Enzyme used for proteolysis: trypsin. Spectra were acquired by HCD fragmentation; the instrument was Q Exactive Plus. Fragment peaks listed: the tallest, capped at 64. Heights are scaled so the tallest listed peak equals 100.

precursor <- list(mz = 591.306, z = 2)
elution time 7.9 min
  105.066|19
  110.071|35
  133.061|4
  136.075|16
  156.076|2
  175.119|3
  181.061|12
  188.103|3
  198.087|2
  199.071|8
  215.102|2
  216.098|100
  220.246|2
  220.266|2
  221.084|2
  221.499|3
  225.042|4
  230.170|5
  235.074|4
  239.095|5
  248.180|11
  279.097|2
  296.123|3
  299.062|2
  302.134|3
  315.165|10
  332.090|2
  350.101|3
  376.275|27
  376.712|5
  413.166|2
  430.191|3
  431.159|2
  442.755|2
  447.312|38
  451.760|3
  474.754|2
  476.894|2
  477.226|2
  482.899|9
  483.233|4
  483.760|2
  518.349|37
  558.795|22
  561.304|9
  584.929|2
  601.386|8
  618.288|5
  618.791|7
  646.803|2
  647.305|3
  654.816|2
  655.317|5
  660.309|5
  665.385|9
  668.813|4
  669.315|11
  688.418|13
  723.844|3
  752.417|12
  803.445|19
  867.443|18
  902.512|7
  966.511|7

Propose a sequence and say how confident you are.
SQVDSM[Oxidation]AAK[TMT6plex] (prob. 0.99)

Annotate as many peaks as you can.
376.275 (y1) | 447.312 (y2) | 518.349 (y3) | 665.385 (y4) | 752.417 (y5) | 376.712 (y5^2+) | 867.443 (y6) | 966.511 (y7) | 483.760 (y7^2+) | 216.098 (b2) | 315.165 (b3) | 430.191 (b4) | 601.386 (y4-CH4SO) | 688.418 (y5-CH4SO) | 803.445 (y6-CH4SO) | 902.512 (y7-CH4SO) | 451.760 (y7-CH4SO^2+) | 474.754 (y7-H2O^2+) | 198.087 (b2-H2O) | 199.071 (b2-NH3) | 413.166 (b4-NH3) | 188.103 (a2) | 215.102 (internal VD) | 235.074 (internal SM[Oxidation]) | 302.134 (internal VDS) | 332.090 (internal DSM[Oxidation]-H2O) | 350.101 (internal DSM[Oxidation]) | 230.170 (whole tag)

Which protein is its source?
ATP synthase subunit b (atpF, A0A6P1ZK33), residues 123 to 131.

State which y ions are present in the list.
y1, y2, y3, y4, y5, y6 and y7.

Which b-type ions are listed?
b2, b3 and b4.

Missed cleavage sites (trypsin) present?
Missed cleavages: none.